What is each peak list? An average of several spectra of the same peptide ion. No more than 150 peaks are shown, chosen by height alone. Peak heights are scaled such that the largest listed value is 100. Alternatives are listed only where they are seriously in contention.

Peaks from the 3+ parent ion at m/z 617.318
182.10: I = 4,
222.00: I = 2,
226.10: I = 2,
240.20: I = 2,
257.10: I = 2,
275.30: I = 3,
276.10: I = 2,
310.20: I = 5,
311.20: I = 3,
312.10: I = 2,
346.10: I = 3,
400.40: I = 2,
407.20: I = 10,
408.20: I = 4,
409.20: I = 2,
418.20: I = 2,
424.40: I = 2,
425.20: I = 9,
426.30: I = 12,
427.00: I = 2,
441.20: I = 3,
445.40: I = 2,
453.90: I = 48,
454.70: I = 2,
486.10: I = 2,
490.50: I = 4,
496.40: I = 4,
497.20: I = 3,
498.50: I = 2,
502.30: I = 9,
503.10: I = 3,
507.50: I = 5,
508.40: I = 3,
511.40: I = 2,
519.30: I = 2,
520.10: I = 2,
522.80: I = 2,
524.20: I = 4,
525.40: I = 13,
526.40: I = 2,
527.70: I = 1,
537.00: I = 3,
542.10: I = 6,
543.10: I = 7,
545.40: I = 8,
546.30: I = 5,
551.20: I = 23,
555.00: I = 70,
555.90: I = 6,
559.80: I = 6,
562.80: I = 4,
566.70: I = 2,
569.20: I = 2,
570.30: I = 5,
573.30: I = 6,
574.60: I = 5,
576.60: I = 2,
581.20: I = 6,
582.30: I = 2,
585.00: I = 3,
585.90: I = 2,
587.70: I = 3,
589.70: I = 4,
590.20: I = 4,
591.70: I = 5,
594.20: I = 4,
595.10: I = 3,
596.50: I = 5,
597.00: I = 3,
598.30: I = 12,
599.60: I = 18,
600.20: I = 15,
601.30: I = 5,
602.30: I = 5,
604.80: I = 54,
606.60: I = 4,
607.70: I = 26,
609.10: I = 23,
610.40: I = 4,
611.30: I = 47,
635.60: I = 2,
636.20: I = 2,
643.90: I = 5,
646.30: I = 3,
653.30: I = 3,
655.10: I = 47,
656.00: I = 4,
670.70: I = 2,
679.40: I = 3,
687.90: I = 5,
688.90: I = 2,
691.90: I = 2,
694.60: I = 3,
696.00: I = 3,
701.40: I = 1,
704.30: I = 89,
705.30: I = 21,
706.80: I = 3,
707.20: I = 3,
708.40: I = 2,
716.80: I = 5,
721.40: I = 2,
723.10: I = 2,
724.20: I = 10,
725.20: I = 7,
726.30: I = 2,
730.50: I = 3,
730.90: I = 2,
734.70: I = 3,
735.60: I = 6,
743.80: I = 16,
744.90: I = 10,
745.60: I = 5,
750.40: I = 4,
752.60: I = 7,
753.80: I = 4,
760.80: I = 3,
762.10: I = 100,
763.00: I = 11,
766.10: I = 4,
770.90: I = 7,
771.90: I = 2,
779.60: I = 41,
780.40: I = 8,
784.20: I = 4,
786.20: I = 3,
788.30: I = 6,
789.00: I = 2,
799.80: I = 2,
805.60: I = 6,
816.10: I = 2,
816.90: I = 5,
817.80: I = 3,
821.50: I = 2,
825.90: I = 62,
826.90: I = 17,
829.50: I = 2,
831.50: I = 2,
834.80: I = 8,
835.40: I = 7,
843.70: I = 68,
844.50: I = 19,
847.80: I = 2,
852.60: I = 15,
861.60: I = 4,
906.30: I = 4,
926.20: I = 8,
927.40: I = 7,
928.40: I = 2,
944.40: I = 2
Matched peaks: 762.10 y14 2+; 704.30 y13 2+; 555.00 y10 2+; 843.70 b16-H2O 2+; 825.90 y15 2+; 453.90 y8 2+; 655.10 y12 2+; 611.30 precursor-H2O 3+; 779.60 b15-H2O 2+; 551.20 y15 3+ or b10 2+; 743.80 b14-H2O 2+; 852.60 b16 2+ or y16-H2O 2+; 525.40 b5-NH3; 426.30 b4-NH3; 425.20 b4-H2O; 750.40 y7; 829.50 b8; 526.40 b5-NH3 M+1
Best match: QAKDVAESDRGFSLAQK
Confidence: 0.99
Could also be: n/a
Chemical formula: C78H128N24O28
Calculated monoisotopic mass: 1848.9330 Da
Intensity explained: 50%
Bond coverage: 8 of 16
From protein: Aconitate hydratase B (acnB, P36683)

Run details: The biological source of the sample is Escherichia coli. Method used for fragmentation: CID. Fragment m/z values are accurate only to about 0.5.